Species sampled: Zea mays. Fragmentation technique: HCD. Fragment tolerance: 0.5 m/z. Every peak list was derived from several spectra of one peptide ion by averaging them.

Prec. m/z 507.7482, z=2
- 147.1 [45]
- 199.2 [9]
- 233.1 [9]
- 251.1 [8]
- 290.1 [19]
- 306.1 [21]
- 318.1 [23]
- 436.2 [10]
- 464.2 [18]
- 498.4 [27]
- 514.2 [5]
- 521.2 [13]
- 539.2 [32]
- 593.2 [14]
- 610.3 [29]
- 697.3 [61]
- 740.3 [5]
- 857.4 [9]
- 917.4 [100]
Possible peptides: {"PGYSAYAASK": 0.99}
Formula: C46H67N11O15
Explained intensity: 78%
Backbone bonds with an ion: 5 of 9
Assignments: 917.4 [y9], 697.3 [y7], 147.1 [y1], 539.2 [y5], 610.3 [y6], 318.1 [b3], 306.1 [y6²⁺], 290.1 [a3], 593.2 [y6-NH3], 521.2 [y5-H2O]